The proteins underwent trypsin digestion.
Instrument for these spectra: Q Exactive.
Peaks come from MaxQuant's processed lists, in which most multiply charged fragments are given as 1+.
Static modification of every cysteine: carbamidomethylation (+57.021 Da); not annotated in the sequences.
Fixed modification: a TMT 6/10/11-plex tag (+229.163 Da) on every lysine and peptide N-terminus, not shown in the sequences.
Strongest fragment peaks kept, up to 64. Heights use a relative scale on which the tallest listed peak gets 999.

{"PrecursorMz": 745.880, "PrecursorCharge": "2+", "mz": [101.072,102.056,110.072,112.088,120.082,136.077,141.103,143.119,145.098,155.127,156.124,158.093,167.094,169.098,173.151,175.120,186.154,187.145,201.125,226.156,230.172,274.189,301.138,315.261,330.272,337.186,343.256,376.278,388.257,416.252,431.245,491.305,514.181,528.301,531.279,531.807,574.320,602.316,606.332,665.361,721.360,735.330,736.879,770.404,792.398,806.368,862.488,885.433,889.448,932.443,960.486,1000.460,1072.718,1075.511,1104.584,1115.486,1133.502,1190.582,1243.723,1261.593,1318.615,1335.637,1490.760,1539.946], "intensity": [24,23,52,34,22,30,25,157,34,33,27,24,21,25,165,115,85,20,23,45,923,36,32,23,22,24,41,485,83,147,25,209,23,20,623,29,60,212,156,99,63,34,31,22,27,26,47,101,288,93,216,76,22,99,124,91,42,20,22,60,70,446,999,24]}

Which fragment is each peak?
- 376.278: y1
- 491.305: y2
- 606.332: y3
- 721.360: y4
- 792.398: y5
- 889.448: y6
- 960.486: y7
- 1075.511: y8
- 416.252: b1
- 531.279: b2
- 602.316: b3
- 770.404: b5
- 885.433: b6
- 1000.460: b7
- 1115.486: b8
- 388.257: a1
- 574.320: a3
- 736.879: precursor-H2O++
- 1490.760: precursor
- 141.103: int AP-CO
- 169.098: int AP
- 514.181: int PADDD
- 230.172: cleaved tag

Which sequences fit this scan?
WDAPADDDK (confidence 0.99)

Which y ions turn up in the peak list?
y1, y2, y3, y4, y5, y6, y7 and y8.

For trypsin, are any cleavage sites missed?
None.

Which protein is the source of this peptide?
FAD-binding oxidoreductase (H16_A0996, Q0KCY2), residues 387 to 395.